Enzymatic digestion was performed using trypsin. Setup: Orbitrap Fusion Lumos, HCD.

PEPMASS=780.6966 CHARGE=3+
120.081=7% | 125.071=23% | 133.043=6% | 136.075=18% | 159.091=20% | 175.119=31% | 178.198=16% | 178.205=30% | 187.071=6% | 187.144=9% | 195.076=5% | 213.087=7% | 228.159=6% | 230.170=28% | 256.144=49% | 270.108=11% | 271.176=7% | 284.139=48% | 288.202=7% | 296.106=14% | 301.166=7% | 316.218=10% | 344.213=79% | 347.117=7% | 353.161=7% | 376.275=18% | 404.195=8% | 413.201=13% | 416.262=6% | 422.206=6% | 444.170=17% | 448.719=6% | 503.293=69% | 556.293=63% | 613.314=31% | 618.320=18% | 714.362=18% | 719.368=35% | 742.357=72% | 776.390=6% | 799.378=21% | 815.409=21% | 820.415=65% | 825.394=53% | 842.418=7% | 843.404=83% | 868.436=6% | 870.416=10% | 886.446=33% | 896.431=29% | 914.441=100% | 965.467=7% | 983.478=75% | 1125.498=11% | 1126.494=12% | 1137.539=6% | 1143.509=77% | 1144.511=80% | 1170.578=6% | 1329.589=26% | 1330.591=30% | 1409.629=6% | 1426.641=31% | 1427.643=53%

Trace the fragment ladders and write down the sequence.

The precursor is at m/z 780.6966, its charge is 3+, and its neutral mass is 2339.068 Da.

y series | from C-terminus | start H2O + H+ (19.018):
y1 175.119: +156.101 = R
y2 288.202: +113.083 = L/I
y3 416.262: +128.060 = Q
y4 503.293: +87.031 = S
y5 618.320: +115.027 = D
y6 719.368: +101.048 = T
y7 820.415: +101.047 = T
y8 983.478: +163.063 = Y
y9 1143.509: +160.031 = C(+57.02)
y10 1329.589: +186.080 = W
y11 1426.641: +97.052 = P
Gap from the last y ion to MH+: 913.43 = a stretch of undetermined residues

b ions: N-terminus first, starting mass one proton (1.007):
b1 344.213: +343.206 = N with the terminal +229.16
b3 556.293: +212.080 = perhaps D + P (order unknown)
b4 613.314: +57.021 = G
b5 742.357: +129.043 = E
b6 843.404: +101.047 = T
b7 914.441: +71.037 = A

Partial sequence: [TMT6plex]-N<gap 212.080>GETAPWC[Carbamidomethyl]YTTDSQLR. L is written for L/I.

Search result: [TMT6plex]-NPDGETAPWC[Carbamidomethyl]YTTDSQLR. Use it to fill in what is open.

212.080 Da is PD, whose residues add up to 212.080.
Total: 2339.069 Da calculated, 2339.068 Da from the precursor.

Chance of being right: 0.99
Matched peaks: immonium C(cam) = 133.04, immonium Y = 136.08, immonium W = 159.09, y1 = 175.12, int(GE) = 187.07, int(PD) = 213.09, cleaved tag = 230.17, int(PW-CO) = 256.14, int(PDG) = 270.11, y2-NH3 = 271.18, int(PW) = 284.14, y2 = 288.20, a1 = 316.22, b1 = 344.21, int(WC[Carbamidomethyl]) = 347.12, y3 = 416.26, int(PWC[Carbamidomethyl]) = 444.17, y4 = 503.29, b3 = 556.29, b4 = 613.31, y5 = 618.32, a5 = 714.36, y6 = 719.37, b5 = 742.36, a6 = 815.41, y7 = 820.42, b6-H2O = 825.39, b6 = 843.40, a7 = 886.45, b7-H2O = 896.43, b7 = 914.44, y8-H2O = 965.47, y8 = 983.48, y9-H2O = 1125.50, y9-H2O 13C = 1126.49, y9 = 1143.51, y9 13C = 1144.51, y10 = 1329.59, y10 13C = 1330.59, y11 = 1426.64, y11 13C = 1427.64